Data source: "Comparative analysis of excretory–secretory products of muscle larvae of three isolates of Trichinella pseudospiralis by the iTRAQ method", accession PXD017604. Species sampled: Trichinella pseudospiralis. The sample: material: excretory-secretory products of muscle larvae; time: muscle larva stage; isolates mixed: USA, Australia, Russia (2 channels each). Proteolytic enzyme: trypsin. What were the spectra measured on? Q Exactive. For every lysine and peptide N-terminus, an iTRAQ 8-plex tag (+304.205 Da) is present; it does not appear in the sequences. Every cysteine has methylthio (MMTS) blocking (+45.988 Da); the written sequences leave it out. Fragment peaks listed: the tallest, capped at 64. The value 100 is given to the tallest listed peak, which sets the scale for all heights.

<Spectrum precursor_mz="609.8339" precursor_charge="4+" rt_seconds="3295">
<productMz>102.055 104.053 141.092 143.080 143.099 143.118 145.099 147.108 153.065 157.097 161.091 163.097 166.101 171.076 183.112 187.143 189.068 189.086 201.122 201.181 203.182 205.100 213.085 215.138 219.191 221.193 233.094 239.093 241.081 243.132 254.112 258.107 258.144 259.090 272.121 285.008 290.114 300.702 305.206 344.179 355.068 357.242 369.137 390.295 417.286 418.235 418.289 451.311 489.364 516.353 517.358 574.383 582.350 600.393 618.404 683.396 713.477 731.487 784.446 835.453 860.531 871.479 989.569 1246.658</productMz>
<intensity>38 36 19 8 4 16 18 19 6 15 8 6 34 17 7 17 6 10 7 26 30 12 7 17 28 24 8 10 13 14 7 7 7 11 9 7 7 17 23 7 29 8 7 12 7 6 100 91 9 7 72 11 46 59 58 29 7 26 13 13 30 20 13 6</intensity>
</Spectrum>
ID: LVTLEETSSMGISTTMK (45%) / LVTLEESSTMGISTTMK (45%)
The evidence is split between these peptides.
Observed mass: 2435.306 Da
Ion assignments (first sequence):
- immonium E, 102.055
- immonium M, 104.053
- int(TS-CO), 161.091
- int(TS-H2O), 171.076
- int(VT-H2O), 183.112
- int(TL-CO), 187.143
- int(MG), 189.068
- int(TS), 189.086
- int(VT), 201.122
- int(TL), 215.138
- int(TM), 233.094
- int(EE-H2O), 241.081
- int(LE), 243.132
- int(GIS), 258.144
- int(EE), 259.090
- tag ion, 305.206
- int(TLE), 344.179
- a1, 390.295
- b1, 418.289
- y1, 451.311
- a2, 489.364
- b2, 517.358
- y2, 582.350
- b3-H2O, 600.393
- b3, 618.404
- y3, 683.396
- b4-H2O, 713.477
- b4, 731.487
- y4, 784.446
- b5, 860.531
- y5, 871.479
- b6, 989.569
- b9-H2O, 1246.658